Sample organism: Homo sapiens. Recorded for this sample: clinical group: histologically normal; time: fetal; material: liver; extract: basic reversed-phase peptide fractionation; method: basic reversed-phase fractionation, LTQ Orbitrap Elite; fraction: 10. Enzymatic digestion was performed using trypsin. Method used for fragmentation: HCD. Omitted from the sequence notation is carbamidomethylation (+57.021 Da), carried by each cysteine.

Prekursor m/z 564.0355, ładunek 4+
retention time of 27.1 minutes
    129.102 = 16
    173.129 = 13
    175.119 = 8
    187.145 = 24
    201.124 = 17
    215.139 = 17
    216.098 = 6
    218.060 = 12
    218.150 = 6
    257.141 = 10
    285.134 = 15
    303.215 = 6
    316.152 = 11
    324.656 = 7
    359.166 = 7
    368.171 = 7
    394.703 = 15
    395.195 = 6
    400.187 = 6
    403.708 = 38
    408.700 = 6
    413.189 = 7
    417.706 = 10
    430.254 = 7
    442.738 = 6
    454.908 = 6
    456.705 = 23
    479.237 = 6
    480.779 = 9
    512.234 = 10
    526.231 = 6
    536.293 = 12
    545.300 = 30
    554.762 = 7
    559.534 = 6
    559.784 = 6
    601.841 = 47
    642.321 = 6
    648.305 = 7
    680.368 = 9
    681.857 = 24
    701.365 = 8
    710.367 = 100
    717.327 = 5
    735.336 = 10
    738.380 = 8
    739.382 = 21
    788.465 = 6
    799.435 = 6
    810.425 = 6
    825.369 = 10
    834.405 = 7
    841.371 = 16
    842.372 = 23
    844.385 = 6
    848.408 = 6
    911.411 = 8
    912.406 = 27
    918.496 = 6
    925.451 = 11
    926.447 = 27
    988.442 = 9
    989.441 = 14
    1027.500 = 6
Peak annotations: 303.215 is y2, 788.465 is y6, 430.254 is y7^2, 480.779 is y8^2, 545.300 is y9^2, 601.841 is y10^2, 681.857 is y11^2, 454.908 is y11^3, 710.367 is y12^2, 925.451 is y16^2, 129.102 is b2^2, 648.305 is b5, 324.656 is b5^2, 735.336 is b6, 368.171 is b6^2, 834.405 is b7, 417.706 is b7^2, 526.231 is b9^2, 536.293 is y9-18^2, 701.365 is y12-18^2, 717.327 is b6-18, 359.166 is b6-18^2, 408.700 is b7-18^2, 559.534 is parent-18^4, 559.784 is parent-17^4, 218.060 is int GC
Best match: KKM[+15.9949]EDSVGCLETAEEVKRK
Reliability: confident
Chemical formula: C92H161N27O34S2
Monoisotopic mass: 2252.1141 Da
Precursor error: -0.5 ppm
Backbone bonds with an ion: 12 of 18
Taxon: Homo sapiens